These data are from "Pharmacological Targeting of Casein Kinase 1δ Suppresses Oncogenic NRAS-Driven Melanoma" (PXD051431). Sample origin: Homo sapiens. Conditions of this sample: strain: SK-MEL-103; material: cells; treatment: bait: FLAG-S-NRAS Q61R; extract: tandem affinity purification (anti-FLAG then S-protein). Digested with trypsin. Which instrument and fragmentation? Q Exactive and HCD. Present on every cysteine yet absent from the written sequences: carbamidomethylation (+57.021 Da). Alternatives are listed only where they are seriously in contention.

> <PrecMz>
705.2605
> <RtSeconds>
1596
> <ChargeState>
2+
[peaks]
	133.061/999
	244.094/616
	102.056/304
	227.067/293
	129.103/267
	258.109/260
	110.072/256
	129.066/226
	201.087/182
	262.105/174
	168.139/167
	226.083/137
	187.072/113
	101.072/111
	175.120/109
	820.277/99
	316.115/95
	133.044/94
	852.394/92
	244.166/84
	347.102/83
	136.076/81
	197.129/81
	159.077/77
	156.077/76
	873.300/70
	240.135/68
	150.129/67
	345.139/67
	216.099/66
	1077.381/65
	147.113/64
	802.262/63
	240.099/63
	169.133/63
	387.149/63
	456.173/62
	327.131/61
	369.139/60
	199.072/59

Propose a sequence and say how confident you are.
SAGEECDAAEGAEN
Reliability: confident

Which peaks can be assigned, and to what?
int. AG-CO at 101.072, immonium E at 102.056, int. AG at 129.066, immonium C(cam) at 133.044, y1 at 133.061, b2 at 159.077, int. GE at 187.072, int. AE at 201.087, b3 at 216.099, int. AGE-H2O at 240.099, y2-H2O at 244.094, int. AGE at 258.109, y2 at 262.105, y3-NH3 at 316.115, b4-H2O at 327.131, b4 at 345.139, int. CDA at 347.102, int. AGEE at 387.149, b5-H2O at 456.173, b8-H2O at 802.262, b8 at 820.277, b9-H2O at 873.300, b11 at 1077.381

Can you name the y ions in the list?
y1 and y2.

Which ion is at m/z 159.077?
The ion at m/z 159.077 is b2, corresponding to the first 2 residues (SA), charge 1+.